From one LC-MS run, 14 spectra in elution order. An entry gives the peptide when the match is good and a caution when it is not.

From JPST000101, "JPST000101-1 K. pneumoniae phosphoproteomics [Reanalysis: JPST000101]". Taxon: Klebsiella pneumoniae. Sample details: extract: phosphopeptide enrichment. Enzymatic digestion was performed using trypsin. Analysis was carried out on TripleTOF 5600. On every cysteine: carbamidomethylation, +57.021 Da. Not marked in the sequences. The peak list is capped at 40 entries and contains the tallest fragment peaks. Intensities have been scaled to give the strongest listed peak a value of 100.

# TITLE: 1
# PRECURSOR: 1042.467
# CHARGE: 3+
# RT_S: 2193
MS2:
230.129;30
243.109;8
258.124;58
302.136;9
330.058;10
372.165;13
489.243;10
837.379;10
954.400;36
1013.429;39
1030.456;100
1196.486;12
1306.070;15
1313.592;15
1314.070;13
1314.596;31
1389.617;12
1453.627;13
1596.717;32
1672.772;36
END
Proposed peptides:
- AWNQPGNNGQDRDPWGSSKPGGNSEGNGNK	60%
Peak annotations:
230.13	a2
243.11	internal NQ
258.12	b2
372.17	b3
489.24	y5
1013.43	y11-NH3
1030.46	y11
1313.59	y26++
1314.60	y14-H2O
1453.63	b13
1672.77	y17

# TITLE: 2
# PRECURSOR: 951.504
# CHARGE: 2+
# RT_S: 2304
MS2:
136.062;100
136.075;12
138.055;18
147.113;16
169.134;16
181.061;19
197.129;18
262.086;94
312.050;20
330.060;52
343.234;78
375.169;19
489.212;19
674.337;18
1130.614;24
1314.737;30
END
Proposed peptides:
- NM[Oxidation]INVALNHGTLQHPVK	90%
Chemical formula: C82H136N26O24S
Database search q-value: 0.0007
Peak annotations:
147.11	y1
169.13	internal PV-CO
197.13	internal PV
262.09	b2
343.23	y3
375.17	b3
489.21	b4
1130.61	y10
1314.74	y12

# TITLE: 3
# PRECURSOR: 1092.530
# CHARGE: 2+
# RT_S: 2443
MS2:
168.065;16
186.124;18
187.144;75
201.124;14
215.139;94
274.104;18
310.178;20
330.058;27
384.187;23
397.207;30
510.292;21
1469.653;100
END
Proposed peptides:
- TIVTDGKPQTDNDTGMISYK	90%
Chemical formula: C92H150N24O35S
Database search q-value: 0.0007
Peak annotations:
186.12	internal GK
187.14	a2
201.12	internal VT
215.14	b2
274.10	internal TDG
310.18	y2
397.21	y3
510.29	y4
1469.65	y13

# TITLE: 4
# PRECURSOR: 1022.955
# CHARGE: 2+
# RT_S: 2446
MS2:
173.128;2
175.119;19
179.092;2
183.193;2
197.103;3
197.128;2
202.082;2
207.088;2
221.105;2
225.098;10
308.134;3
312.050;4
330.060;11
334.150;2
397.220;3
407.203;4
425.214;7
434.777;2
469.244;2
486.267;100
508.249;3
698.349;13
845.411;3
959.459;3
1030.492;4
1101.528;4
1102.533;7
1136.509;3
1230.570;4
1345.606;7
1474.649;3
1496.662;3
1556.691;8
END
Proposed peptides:
- TVSHM[Oxidation]QDEAANFPDPVDR	99%
Chemical formula: C85H129N25O32S
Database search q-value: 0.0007
Peak annotations:
173.13	a2
175.12	y1
197.10	internal SH-CO
197.13	internal PV
207.09	internal SH-H2O
225.10	internal SH
397.22	a4
407.20	b4-H2O
425.21	b4
469.24	y4-NH3
486.27	y4
508.25	b5-CH4SO
698.35	y6
845.41	y7
959.46	y8
1030.49	y9
1101.53	y10
1230.57	y11
1345.61	y12
1556.69	y14-CH4SO

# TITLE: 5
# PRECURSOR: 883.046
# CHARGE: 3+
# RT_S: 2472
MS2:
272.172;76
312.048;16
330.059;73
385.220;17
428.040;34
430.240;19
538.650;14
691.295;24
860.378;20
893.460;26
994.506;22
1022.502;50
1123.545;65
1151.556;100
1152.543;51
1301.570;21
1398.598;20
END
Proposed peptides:
- EVRPPAGWEEPGSS[Phospho]NNSDNNGTPR	40%
- EVRPPAGWEEPGS[Phospho]SNNSDNNGTPR	40%
- EVRPPAGWEEPGSSNNS[Phospho]DNNGTPR	10%
Same sequence; the site is what is uncertain.
Peak annotations (top candidate):
272.17	y2
385.22	b3
430.24	y4
860.38	y8
893.46	b8
994.51	a9
1022.50	b9
1123.55	a10
1151.56	b10
1398.60	y14-H3PO4

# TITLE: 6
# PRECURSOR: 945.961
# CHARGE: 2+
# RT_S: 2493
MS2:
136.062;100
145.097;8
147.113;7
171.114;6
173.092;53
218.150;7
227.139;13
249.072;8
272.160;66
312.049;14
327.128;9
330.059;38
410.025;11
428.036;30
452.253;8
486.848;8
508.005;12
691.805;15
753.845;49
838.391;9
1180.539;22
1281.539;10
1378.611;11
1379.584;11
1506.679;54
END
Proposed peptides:
- TAVLPGGDIGGDRDDYAAK	90%
Chemical formula: C80H127N23O30
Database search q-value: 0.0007
Peak annotations:
145.10	a2
147.11	y1
171.11	internal AV
173.09	b2
218.15	y2
272.16	b3
327.13	internal PGGD
452.25	y4
753.85	y15++
1506.68	y15

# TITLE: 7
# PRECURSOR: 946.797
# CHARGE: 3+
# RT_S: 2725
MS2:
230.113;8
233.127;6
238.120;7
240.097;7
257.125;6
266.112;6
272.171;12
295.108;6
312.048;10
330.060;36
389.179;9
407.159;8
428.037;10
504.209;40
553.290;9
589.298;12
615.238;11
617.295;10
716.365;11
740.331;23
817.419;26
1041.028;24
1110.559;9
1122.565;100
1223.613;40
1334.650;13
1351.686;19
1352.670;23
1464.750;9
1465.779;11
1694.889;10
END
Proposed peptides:
- QTASNQQPYQDLLQTPAHTNTTQPR	90%
Chemical formula: C119H188N38O43
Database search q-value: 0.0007
Peak annotations:
230.11	b2
257.13	internal QQ
272.17	y2
389.18	internal QPY
407.16	internal YQD
504.21	internal PYQD
617.30	internal PYQDL
716.37	y6
740.33	b7-H2O
817.42	y7
1041.03	y18++
1122.57	y10
1223.61	y11
1334.65	y12-NH3
1351.69	y12
1464.75	y13

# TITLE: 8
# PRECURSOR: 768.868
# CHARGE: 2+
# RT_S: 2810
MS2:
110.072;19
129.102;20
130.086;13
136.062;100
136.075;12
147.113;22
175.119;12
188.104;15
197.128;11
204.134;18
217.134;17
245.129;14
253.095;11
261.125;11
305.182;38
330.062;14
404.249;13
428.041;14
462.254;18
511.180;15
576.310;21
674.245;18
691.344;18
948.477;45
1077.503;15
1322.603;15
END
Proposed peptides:
- NTPFESGIDSVGSAR	90%
Chemical formula: C64H101N19O25
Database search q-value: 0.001
Peak annotations:
175.12	y1
188.10	a2
576.31	y6
691.34	y7
948.48	y10
1077.50	y11

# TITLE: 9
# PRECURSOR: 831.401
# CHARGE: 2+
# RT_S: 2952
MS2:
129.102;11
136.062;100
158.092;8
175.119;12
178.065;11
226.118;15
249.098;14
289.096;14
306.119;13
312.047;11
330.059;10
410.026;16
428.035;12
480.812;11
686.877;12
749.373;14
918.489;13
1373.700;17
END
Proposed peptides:
- CQPQVMGACLTQIR	60%
Peak annotations:
158.09	y1-NH3
175.12	y1
289.10	b2
918.49	y8
1373.70	y12

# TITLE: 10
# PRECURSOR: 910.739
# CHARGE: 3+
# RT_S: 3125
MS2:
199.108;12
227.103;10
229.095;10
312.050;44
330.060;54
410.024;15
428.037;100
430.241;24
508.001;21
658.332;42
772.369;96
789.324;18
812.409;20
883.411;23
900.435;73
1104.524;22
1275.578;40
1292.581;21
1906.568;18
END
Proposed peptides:
- LGWSQYHDTGFYGNGFQNNNGPTR	90%
Chemical formula: C121H164N36O38
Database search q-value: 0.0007
Peak annotations:
199.11	internal PT
229.10	internal NN
430.24	y4
658.33	y6
772.37	y7
883.41	y8-NH3
900.44	y8
1104.52	y10
1275.58	y12
1292.58	b11

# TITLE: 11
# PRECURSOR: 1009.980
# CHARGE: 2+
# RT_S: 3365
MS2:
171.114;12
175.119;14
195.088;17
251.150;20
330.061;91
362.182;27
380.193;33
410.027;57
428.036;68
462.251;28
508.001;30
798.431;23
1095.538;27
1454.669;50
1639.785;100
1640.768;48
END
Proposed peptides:
- ELHGQTEEVYLEEMVGR	90%
Chemical formula: C86H135N23O31S
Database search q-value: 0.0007
Peak annotations:
175.12	y1
195.09	internal HG
251.15	internal LH
362.18	b3-H2O
380.19	b3
462.25	y4
1095.54	y9
1454.67	y12
1639.79	y14

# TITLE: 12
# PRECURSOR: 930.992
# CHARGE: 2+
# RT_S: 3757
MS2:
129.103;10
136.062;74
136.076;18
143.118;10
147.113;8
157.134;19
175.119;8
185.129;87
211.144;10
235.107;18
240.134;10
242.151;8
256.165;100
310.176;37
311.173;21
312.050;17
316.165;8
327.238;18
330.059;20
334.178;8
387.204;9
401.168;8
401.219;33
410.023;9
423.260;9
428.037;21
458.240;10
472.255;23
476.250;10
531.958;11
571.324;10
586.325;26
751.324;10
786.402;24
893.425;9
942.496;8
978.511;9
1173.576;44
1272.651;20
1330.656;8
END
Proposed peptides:
- IAAVSFVGSSGVAEYIYK	99%
Chemical formula: C87H133N19O26
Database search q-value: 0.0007
Peak annotations:
129.10	y1-H2O
136.08	immonium Y
147.11	y1
157.13	a2
185.13	b2
235.11	internal SF
242.15	internal AAV
256.17	b3
310.18	y2
316.17	internal VSF-H2O
334.18	internal VSF
423.26	y3
571.32	b6-H2O
586.33	y4
786.40	y6
942.50	y8
1173.58	y11
1272.65	y12

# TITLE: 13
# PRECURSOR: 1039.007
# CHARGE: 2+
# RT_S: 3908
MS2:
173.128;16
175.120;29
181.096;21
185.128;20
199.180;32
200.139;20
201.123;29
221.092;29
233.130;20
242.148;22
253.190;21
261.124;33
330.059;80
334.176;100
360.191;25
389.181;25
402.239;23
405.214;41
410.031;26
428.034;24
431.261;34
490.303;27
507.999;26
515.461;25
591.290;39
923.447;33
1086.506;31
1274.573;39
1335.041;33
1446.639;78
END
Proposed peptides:
- YGIIALGDSTYANFCGGGLK	90%
Chemical formula: C93H141N23O29S
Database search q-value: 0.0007
Peak annotations:
221.09	b2
242.15	internal ALG
334.18	b3
431.26	y5
591.29	y6
923.45	y9
1086.51	y10
1274.57	y12
1446.64	y14

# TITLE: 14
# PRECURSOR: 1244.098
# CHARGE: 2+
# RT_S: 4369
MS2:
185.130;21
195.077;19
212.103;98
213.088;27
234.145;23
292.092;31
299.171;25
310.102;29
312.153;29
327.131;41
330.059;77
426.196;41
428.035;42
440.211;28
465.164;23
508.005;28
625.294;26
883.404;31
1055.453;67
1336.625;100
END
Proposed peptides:
- NPDVQALLNDAPALGDYLDEESK	90%
Chemical formula: C107H167N27O41
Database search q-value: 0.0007
Peak annotations:
185.13	internal AL
195.08	b2-NH3
212.10	b2
213.09	internal PD
234.15	y2
299.17	internal VQA
310.10	b3-NH3
312.15	internal PDV
327.13	b3
426.20	b4
440.21	internal PDVQ
625.29	b6
883.40	y7
1055.45	y9
1336.63	y12